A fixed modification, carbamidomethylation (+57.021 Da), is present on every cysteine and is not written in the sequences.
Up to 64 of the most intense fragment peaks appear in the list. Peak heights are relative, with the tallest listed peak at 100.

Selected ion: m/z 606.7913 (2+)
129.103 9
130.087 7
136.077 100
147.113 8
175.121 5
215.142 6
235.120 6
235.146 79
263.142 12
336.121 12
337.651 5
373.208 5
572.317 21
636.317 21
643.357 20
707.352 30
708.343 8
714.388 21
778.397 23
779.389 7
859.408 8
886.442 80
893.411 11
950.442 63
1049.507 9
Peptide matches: {"VYGDAAGSM(ox)LGR": "secure"}
Modifications: oxidation on M9 | Formula: C50H81N15O18S | Calculated mass: 1211.5605 Da | Error: +6.2 ppm | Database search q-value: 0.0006 | Measured neutral mass: 1211.568 Da | Stretches of unproven order: V1-Y2, G7-G11
Fragment ions: 136.077 [immonium Y]; 175.121 [y1]; 235.146 [a2]; 263.142 [b2]; 336.121 [int(YGD)]; 572.317 [y6-64]; 636.317 [y6]; 643.357 [y7-64]; 707.352 [y7]; 778.397 [y8]; 886.442 [y10-64]; 893.411 [y9]; 950.442 [y10]; 1049.507 [y11-64]

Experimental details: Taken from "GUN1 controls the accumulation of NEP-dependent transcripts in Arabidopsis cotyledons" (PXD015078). Sample from Arabidopsis thaliana. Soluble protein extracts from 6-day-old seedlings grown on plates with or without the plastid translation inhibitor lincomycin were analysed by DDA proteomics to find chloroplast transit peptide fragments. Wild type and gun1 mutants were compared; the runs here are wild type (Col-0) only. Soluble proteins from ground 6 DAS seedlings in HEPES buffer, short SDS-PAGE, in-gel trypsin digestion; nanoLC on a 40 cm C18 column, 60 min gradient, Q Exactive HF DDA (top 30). Experimental condition: strain: Col-0; genotype: wild type; material: seedlings (cotyledons); treatment: lincomycin; time: 6 days after sowing; extract: soluble protein fraction. Proteins were cut into peptides with trypsin.